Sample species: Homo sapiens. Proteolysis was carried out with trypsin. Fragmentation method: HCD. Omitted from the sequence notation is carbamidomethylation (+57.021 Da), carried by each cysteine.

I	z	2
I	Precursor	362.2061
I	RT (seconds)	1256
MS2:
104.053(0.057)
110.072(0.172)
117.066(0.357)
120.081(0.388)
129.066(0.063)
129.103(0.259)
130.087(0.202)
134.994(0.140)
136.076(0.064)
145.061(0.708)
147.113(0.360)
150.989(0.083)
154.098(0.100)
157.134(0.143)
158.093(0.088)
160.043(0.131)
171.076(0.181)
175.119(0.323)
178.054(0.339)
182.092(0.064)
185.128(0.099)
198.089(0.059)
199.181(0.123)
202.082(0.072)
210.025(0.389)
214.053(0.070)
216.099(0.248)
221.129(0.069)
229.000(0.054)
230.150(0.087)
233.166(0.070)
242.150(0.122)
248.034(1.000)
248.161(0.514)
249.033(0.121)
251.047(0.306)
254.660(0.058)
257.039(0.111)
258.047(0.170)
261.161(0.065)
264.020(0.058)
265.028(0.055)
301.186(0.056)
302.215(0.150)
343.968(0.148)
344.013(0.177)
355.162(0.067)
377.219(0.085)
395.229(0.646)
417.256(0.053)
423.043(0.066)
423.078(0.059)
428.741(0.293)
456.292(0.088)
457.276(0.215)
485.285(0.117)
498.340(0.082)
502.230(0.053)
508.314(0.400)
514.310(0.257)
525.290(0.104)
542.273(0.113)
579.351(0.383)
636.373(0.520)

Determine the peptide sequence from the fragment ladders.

Given a precursor m/z of 362.2061 and a charge of 2+, the neutral mass equals 722.398 Da.

With water plus a proton (19.018) as the starting point, the y ladder from the C-terminus reads:
y1 147.113: +128.095 = K
y2 248.161: +101.048 = T
y3 395.229: +147.068 = F
y4 508.314: +113.085 = L/I
y5 579.351: +71.037 = A
y6 636.373: +57.022 = G
Gap between the last y ion and the whole peptide (MH+): 87.03 = S

Beginning at a proton (1.007), read the b ions from the N-terminus:
b2 145.061: +144.054 = a gap that could be G + S
b3 216.099: +71.038 = A

The spectrum is assigned to SGAIFTK, calculated mass 722.396 Da. Telling L from I takes more than these masses.

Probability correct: 0.99
Labelled peaks: 117.066 a2; 120.081 imm(F); 129.066 internal GA; 129.103 y1-H2O; 130.087 y1-NH3; 145.061 b2; 147.113 y1; 157.134 internal AI-CO; 185.128 internal AI; 198.089 b3-H2O; 216.099 b3; 230.150 y2-H2O; 233.166 internal IF-CO; 242.150 internal GAI; 248.161 y2; 254.660 y4++; 261.161 internal IF; 377.219 y3-H2O; 395.229 y3; 508.314 y4; 579.351 y5; 636.373 y6